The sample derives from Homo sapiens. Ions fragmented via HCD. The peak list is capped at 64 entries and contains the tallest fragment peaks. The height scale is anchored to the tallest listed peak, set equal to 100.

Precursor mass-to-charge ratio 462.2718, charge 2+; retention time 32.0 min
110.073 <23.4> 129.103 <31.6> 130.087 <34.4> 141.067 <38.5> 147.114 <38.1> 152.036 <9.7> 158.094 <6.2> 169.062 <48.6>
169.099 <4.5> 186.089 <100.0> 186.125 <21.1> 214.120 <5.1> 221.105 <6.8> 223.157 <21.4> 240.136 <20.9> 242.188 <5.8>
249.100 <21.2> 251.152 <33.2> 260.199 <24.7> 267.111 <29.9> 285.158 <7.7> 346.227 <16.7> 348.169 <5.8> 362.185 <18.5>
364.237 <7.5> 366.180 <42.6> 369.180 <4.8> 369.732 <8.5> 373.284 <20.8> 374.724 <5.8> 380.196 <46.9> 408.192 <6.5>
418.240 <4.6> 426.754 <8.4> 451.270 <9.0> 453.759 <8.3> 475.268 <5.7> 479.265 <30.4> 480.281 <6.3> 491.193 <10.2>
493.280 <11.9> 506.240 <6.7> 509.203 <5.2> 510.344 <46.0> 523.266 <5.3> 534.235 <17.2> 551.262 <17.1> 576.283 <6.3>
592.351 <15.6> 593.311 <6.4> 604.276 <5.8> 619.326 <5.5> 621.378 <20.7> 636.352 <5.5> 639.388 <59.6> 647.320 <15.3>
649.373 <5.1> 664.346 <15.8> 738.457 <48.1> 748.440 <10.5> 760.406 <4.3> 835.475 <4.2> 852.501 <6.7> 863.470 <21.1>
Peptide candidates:
1. ANVEHILK, probability 99%
Formula: C41H70N12O12; Monoisotopic mass: 922.5236 Da; Bonds covered: 7 of 7
Peaks accounted for: 110.073 = immonium H, 129.103 = y1-H2O, 130.087 = y1-NH3, 147.114 = y1, 158.094 = a2, 169.062 = b2-NH3, 186.089 = b2, 186.125 = NV-CO internal, 214.120 = NV internal, 223.157 = HI-CO internal, 242.188 = y2-H2O, 249.100 = EH-H2O internal, 251.152 = HI internal, 260.199 = y2, 267.111 = EH internal, 285.158 = b3, 348.169 = VEH-H2O internal, 362.185 = EHI-H2O internal, 364.237 = HIL internal, 366.180 = VEH internal, 369.732 = y6(2+), 373.284 = y3, 380.196 = EHI internal, 418.240 = y7-NH3(2+), 426.754 = y7(2+), 453.759 = precursor-NH3(2+), 479.265 = VEHI internal, 493.280 = EHIL internal, 510.344 = y4, 523.266 = a5, 534.235 = b5-NH3, 551.262 = b5, 621.378 = y5-H2O, 636.352 = a6, 639.388 = y5, 647.320 = b6-NH3, 664.346 = b6, 738.457 = y6, 760.406 = b7-NH3, 835.475 = y7-NH3, 852.501 = y7